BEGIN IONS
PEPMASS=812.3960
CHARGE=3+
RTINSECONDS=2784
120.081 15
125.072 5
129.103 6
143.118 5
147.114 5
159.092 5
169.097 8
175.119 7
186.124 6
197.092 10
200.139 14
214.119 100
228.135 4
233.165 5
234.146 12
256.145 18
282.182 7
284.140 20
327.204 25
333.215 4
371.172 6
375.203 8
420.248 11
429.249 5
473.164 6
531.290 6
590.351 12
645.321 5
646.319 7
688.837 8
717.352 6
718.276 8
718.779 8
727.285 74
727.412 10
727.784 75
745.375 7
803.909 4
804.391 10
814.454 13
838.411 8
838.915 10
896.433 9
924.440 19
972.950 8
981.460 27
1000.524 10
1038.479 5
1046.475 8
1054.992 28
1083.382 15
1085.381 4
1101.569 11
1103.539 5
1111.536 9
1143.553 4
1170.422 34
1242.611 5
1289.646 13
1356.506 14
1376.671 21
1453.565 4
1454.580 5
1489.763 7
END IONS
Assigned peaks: y1 at 147.114, y2 at 234.146, y3 at 333.215, y4 at 420.248, y6 at 590.351, y7 at 727.412, y9 at 1000.524, y10 at 1101.569, y12 at 1289.646, y12 2+ at 645.321, y13 at 1376.671, y13 2+ at 688.837, y14 at 1489.763, y14 2+ at 745.375, y16 2+ at 838.411, y18 2+ at 924.440, y19 2+ at 981.460, y20 2+ at 1054.992, y21 2+ at 1111.536, b2 at 214.119, b3 at 327.204, y1-H2O at 129.103, y19-NH3 2+ at 972.950, y20-NH3 2+ at 1046.475, b2-NH3 at 197.092, a2 at 186.124, internal-NI-CO at 200.139, internal-NI at 228.135, internal-NIF at 375.203, F immonium at 120.081, W immonium at 159.092, y16 2+ isotope at 838.915
Peptide call: VNIFNGDADLSGMTWSHGLSVSK
Chance of being right: 99%
Mods: none; Chemical formula: C106H163N29O35S; Monoisotopic mass: 2434.1587 Da; Precursor error: +3.1 ppm; Explained intensity: 53%; Protein match: Serpin B4 (SERPINB4, P48594); Position in protein: 305-327; Stretches of unproven order: V1-N2, G6-D7, A8-D9, G12-M13, W15-S16, G18-L19

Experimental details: Sample: Homo sapiens. Fragmentation type: HCD.